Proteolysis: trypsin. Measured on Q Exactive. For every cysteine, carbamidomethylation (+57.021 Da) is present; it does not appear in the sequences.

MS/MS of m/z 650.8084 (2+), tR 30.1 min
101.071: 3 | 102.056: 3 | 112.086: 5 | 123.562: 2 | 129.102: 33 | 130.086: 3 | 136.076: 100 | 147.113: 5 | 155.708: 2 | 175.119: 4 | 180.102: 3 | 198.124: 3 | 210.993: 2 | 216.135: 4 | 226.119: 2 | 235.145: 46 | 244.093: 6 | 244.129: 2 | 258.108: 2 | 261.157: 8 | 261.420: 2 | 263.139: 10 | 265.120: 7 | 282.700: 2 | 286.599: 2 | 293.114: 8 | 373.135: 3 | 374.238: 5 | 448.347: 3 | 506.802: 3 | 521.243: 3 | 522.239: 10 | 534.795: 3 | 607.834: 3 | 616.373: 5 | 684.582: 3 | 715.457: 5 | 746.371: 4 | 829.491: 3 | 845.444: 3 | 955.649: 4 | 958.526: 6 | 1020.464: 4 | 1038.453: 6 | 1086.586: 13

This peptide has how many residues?
Length: 10 residues.

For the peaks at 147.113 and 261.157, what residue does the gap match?
The separation is 114.044, consistent with asparagine (N) at residue mass 114.043.

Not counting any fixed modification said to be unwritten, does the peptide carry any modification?
No, none.

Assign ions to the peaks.
m/z 147.11: y1 +K
m/z 261.16: y2 +N
m/z 374.24: y3 +I
m/z 746.37: y6 +DQE
m/z 1038.45: y8 +EY
m/z 263.14: b2 +VY
m/z 129.10: y1-H2O
m/z 130.09: y1-NH3
m/z 244.13: y2-NH3
m/z 1020.46: y8-H2O
m/z 235.15: a2
m/z 244.09: DQ internal
m/z 258.11: QE internal
m/z 265.12: YE-CO internal
m/z 293.11: YE internal
m/z 373.14: DQE internal
m/z 101.07: immonium Q
m/z 102.06: immonium E
m/z 136.08: immonium Y

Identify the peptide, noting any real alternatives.
VYEYDQEINK
Conf.: confident, 99%
Runners-up: none found
Likely co-fragmented peptide: SKQENVLQLSR (2+, m/z 651.36): y1 175.12, b2 216.14, y5 616.37, y7 829.49, y8 958.53, y9 1086.59